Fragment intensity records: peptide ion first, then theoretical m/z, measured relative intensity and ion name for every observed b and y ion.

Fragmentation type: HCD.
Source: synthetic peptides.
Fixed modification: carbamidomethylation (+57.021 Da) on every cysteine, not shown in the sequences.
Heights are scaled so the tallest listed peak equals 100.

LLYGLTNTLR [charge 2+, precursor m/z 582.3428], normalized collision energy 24
• 175.119 [3] (y1)
• 227.175 [50] (b2)
• 288.203 [2] (y2)
• 359.216 [2] (y6(2+))
• 389.251 [2] (y3)
• 390.239 [6] (b3)
• 447.260 [7] (b4)
• 469.259 [55] (y8(2+))
• 503.294 [8] (y4)
• 525.801 [6] (y9(2+))
• 560.344 [3] (b5)
• 604.341 [29] (y5)
• 661.392 [1] (b6)
• 717.425 [11] (y6)
• 774.447 [50] (y7)
• 775.435 [10] (b7)
• 876.483 [1] (b8)
• 937.510 [100] (y8)
• 1050.594 [5] (y9)

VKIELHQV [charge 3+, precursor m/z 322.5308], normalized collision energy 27
• 118.086 [100] (y1)
• 228.171 [46] (b2)
• 246.145 [31] (y2)
• 341.255 [14] (b3)
• 360.724 [34] (b6(2+))
• 383.204 [58] (y3)
• 424.753 [12] (b7(2+))
• 433.758 [65] (y7(2+))
• 496.288 [32] (y4)
• 583.381 [16] (b5)
• 625.330 [49] (y5)
• 720.440 [48] (b6)
• 738.414 [37] (y6)

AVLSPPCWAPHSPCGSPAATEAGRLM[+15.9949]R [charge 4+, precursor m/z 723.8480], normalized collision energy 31
• 171.113 [46] (b2)
• 175.119 [3] (y1)
• 284.197 [23] (b3)
• 322.154 [1] (y2)
• 360.203 [2] (y6(2+))
• 371.229 [17] (b4)
• 468.282 [1] (b5)
• 498.238 [1] (y14(3+))
• 530.589 [17] (y15(3+))
• 559.600 [6] (y16(3+))
• 594.811 [5] (y11(2+))
• 605.286 [1] (y17(3+))
• 637.637 [7] (y18(3+))
• 661.316 [2] (y19(3+))
• 666.838 [4] (y13(2+))
• 723.342 [2] (y20(3+))
• 746.853 [3] (y14(2+))
• 776.686 [6] (y21(3+))
• 795.380 [27] (y15(2+))
• 809.037 [32] (y22(3+))
• 809.369 [43] (b15(2+))
• 820.051 [36] (b24(3+))
• 838.896 [9] (y16(2+))
• 841.388 [100] (y23(3+))
• 870.398 [21] (y24(3+))
• 907.425 [3] (y17(2+))
• 955.952 [24] (y18(2+))
• 991.470 [6] (y19(2+))
• 1084.510 [3] (y20(2+))
• 1164.525 [2] (y21(2+))
• 1213.052 [5] (y22(2+))

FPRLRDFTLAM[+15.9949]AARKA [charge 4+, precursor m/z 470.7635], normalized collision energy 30
• 218.150 [2] (y2)
• 223.148 [3] (y4(2+))
• 258.666 [8] (y5(2+))
• 332.184 [11] (y6(2+))
• 335.711 [7] (b5(2+))
• 345.191 [1] (b8(3+))
• 367.703 [6] (y7(2+))
• 374.251 [7] (y3)
• 393.224 [14] (b6(2+))
• 401.230 [1] (b3)
• 406.565 [1] (b10(3+))
• 424.245 [1] (y8(2+))
• 445.288 [32] (y4)
• 466.759 [17] (b7(2+))
• 474.768 [1] (y9(2+))
• 493.942 [1] (y13(3+))
• 516.325 [59] (y5)
• 517.283 [37] (b8(2+))
• 545.975 [1] (y14(3+))
• 554.968 [3] (b14(3+))
• 573.825 [69] (b9(2+))
• 578.326 [2] (y15(3+))
• 597.666 [6] (b15(3+))
• 609.343 [100] (b10(2+))
• 663.361 [12] (y6)
• 670.415 [5] (b5)
• 682.861 [8] (b11(2+))
• 683.867 [3] (y12(2+))
• 718.379 [2] (b12(2+))
• 734.398 [3] (y7)

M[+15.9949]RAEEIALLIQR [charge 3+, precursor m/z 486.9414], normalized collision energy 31
• 175.119 [21] (y1)
• 208.634 [2] (y3(2+))
• 265.176 [4] (y4(2+))
• 303.178 [26] (y2)
• 304.144 [1] (b2)
• 317.137 [12] (b5(2+))
• 321.719 [3] (y5(2+))
• 373.679 [6] (b6(2+))
• 409.197 [14] (b7(2+))
• 416.262 [94] (y3)
• 504.223 [9] (b4)
• 529.346 [100] (y4)
• 633.266 [100] (b5)
• 642.430 [71] (y5)
• 713.467 [46] (y6)
• 746.350 [48] (b6)
• 826.551 [3] (y7)
• 1043.555 [2] (b9)

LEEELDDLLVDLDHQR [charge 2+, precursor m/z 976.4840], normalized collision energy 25
• 175.119 [19] (y1)
• 243.134 [6] (b2)
• 303.178 [22] (y2)
• 372.177 [22] (b3)
• 440.236 [27] (y3)
• 501.219 [26] (b4)
• 555.263 [33] (y4)
• 614.303 [11] (b5)
• 668.347 [39] (y5)
• 726.378 [9] (y12(2+))
• 729.330 [18] (b6)
• 783.374 [100] (y6)
• 790.899 [9] (y13(2+))
• 844.357 [34] (b7)
• 855.421 [58] (y14(2+))
• 882.443 [88] (y7)
• 957.441 [45] (b8)
• 995.527 [65] (y8)
• 1070.525 [36] (b9)
• 1108.611 [34] (y9)
• 1169.594 [25] (b10)
• 1223.638 [36] (y10)
• 1284.621 [10] (b11)
• 1338.665 [40] (y11)
• 1451.749 [8] (y12)

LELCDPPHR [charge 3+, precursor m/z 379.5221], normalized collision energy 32
• 156.593 [1] (y2(2+))
• 175.119 [16] (y1)
• 205.119 [4] (y3(2+))
• 243.134 [14] (b2)
• 253.645 [24] (y4(2+))
• 312.178 [7] (y2)
• 356.218 [1] (b3)
• 391.174 [1] (y6(2+))
• 409.231 [29] (y3)
• 447.716 [1] (y7(2+))
• 506.283 [100] (y4)
• 516.249 [1] (b4)
• 621.310 [3] (y5)
• 631.276 [1] (b5)
• 781.341 [5] (y6)